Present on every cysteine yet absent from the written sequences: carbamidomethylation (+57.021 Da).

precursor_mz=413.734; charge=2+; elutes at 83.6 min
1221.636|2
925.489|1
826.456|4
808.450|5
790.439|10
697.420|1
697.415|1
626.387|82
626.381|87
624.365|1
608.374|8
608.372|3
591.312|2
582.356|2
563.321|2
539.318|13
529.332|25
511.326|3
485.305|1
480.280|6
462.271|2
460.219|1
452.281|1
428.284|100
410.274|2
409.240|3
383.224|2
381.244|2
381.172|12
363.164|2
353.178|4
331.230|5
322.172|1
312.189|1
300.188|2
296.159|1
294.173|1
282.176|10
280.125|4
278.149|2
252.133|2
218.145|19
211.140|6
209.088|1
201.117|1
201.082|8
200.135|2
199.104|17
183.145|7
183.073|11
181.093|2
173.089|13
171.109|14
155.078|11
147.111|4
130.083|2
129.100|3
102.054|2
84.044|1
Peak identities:
E-H2O immonium	84.044
a(1)	102.054
y(1)-H2O	129.100
y(1)-NH3	130.083
y(1)	147.111
a(2)	173.089
b(2)-H2O	183.073
b(2)	201.082
y(2)	218.145
internal PTP-H2O	278.149
b(3)-H2O	280.125
internal PTP	296.159
internal TPI	312.189
y(3)	331.230
b(4)-H2O	381.172
internal TPIA	383.224
internal PTPI	409.240
y(4)-H2O	410.274
y(4)	428.284
internal PTPIA	480.280
y(5)-H2O	511.326
y(5)	529.332
b(6)-H2O	591.312
y(6)-H2O	608.374
y(6)	626.387
y(7)	697.420
Top hit: EAPTPIAK [high]
Calculated mass: 825.4596 Da
Protein match: Translation initiation factor IF-2 (infB, P55972)
Location: 115-122
Taxon: Helicobacter pylori
Precursor neutral mass: 825.453 Da
Residues whose order the peaks leave open: none

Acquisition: Sample conditions: organism: Helicobacter pylori. Cleavage enzyme: trypsin.